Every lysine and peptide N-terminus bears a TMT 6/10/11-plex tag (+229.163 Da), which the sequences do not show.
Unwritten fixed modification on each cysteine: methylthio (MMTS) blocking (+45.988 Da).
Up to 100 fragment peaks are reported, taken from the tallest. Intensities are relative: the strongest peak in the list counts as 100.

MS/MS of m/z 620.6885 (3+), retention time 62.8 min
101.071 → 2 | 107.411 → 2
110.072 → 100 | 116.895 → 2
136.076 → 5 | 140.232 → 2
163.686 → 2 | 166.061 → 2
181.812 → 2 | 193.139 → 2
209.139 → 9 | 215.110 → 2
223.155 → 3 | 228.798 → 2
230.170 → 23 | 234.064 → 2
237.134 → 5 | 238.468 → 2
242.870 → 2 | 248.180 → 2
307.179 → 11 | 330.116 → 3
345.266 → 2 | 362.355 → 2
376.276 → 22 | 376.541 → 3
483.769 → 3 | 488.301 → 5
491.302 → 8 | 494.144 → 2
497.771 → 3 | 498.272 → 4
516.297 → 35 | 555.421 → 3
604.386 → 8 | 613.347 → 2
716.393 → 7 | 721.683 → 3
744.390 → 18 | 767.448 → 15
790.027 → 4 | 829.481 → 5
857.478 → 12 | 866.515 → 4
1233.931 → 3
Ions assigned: imm(H) 110.072 | b_3 516.297 | whole tag 230.170 | y_1 376.276 | b_5 744.390 | y_4 767.448 | b_6 857.478 | HV-CO internal 209.139 | y_2 491.302 | y_3 604.386 | a_5 716.393 | imm(Y) 136.076 | a_6 829.481 | HV internal 237.134 | a_3 488.301 | y_5 866.515 | b_7^2 iso1 498.272 | b_7^2 497.771 | b_4 613.347 | imm(Q) 101.071
Candidates, best first:
- TGQPMIHVYLDK (0.99)
Modifications: only the fixed ones
Precursor error: +3.0 ppm
Matched intensity: 80%
Bonds covered: 9 of 11
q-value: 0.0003
Observed mass: 1859.044 Da

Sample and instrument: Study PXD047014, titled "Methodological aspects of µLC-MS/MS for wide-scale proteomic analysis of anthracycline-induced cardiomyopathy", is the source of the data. The sample was sourced from Oryctolagus cuniculus. Sample details: strain: New Zealand White; material: left ventricular myocardium; tmt channels: daunorubicin-treated and saline control, 3 animals each. Digestion enzyme: trypsin. MS2 spectra: HCD, acquired on Q Exactive.